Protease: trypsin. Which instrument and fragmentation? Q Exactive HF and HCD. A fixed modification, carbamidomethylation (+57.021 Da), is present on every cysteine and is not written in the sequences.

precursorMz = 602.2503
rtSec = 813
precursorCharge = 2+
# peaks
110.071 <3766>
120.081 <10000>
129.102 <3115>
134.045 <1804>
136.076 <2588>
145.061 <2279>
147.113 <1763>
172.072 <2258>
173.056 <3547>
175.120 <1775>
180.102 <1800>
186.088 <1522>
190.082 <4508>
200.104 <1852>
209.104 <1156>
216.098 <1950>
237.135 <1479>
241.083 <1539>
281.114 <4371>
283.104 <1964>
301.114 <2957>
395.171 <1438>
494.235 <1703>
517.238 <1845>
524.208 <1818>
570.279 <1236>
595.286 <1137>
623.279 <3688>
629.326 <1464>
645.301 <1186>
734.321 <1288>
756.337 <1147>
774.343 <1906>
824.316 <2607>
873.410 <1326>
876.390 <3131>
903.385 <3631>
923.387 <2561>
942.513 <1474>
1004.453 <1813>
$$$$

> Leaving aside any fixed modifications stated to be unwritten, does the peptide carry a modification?
No modifications to list.

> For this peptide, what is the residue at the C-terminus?
Aspartate (D)

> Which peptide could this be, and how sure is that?
DGQEEQHVFD
Probability correct: 99%
Other candidates: none found

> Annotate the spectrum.
110.071 = imm(H) | 120.081 = imm(F) | 134.045 = y1 | 145.061 = a2 | 173.056 = b2 | 186.088 = int GQ | 237.135 = int HV | 281.114 = y2 | 283.104 = b3-H2O | 301.114 = b3 | 395.171 = int EQH | 494.235 = int EQHV | 517.238 = y4 | 524.208 = int EEQH | 645.301 = y5 | 756.337 = y6-H2O | 774.343 = y6 | 824.316 = b7 | 903.385 = y7 | 923.387 = b8